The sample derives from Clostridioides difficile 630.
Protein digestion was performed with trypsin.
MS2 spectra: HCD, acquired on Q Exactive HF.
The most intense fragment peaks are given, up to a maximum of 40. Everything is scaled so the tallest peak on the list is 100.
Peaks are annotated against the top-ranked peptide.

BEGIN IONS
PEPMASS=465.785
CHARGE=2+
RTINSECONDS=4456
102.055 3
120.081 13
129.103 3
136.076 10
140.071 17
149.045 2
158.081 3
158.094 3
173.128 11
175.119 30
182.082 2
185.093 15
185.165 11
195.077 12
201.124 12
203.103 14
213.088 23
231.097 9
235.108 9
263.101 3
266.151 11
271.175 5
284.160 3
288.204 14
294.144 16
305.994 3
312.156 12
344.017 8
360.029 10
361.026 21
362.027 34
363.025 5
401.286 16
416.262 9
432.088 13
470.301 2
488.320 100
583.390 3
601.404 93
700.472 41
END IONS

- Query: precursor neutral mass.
  Using (m/z − 1.00728) × 2, the mass is 929.555 Da.

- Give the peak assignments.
  y_1 175.119
y_2 288.204
y_3 401.286
y_4 488.320
y_5 601.404
y_6 700.472
b_2 231.097
y_1-NH3 158.094
y_2-NH3 271.175
y_5-H2O 583.390
b_2-H2O 213.088
b_3-H2O 312.156
a_1 102.055
a_2 203.103
int. TV-CO 173.128
int. TV 201.124

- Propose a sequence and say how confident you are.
  ETVLSLLR (99%)

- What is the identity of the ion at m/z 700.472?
  For m/z 700.472, the assignment is y_6: the last 6 residues (VLSLLR), charge 1+.

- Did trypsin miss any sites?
  No, none.